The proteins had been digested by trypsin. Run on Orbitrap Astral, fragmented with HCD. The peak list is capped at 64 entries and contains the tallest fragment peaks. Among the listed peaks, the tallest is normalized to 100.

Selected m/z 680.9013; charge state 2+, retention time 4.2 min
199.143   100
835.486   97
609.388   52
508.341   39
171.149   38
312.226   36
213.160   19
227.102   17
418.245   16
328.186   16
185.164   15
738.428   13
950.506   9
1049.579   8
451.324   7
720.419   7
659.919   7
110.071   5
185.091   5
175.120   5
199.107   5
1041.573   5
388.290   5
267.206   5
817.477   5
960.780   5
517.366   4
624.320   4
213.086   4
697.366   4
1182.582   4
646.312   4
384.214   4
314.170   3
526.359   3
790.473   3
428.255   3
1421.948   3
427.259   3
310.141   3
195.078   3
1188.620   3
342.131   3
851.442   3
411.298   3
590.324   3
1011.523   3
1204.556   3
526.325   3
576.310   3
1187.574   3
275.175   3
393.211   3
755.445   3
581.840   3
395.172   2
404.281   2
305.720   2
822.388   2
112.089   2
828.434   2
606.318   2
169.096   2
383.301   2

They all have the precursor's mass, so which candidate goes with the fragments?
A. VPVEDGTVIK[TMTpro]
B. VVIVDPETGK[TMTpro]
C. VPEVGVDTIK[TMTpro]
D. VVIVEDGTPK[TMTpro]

Final answer: B, VVIVDPETGK[TMTpro].

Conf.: almost certain, 99%
Fragment annotation:
m/z 451.324: y1
m/z 508.341: y2
m/z 609.388: y3
m/z 738.428: y4
m/z 835.486: y5
m/z 418.245: y5 2+
m/z 950.506: y6
m/z 1049.579: y7
m/z 581.840: y8 2+
m/z 199.143: b2
m/z 312.226: b3
m/z 411.298: b4
m/z 526.325: b5
m/z 720.419: y4-H2O
m/z 817.477: y5-H2O
m/z 171.149: a2
m/z 383.301: a4
m/z 185.091: int. DP-CO
m/z 185.164: int. VI-CO
m/z 199.107: int. PE-CO
m/z 213.086: int. DP
m/z 213.160: int. VI
m/z 227.102: int. PE
m/z 328.186: int. IVD
m/z 342.131: int. DPE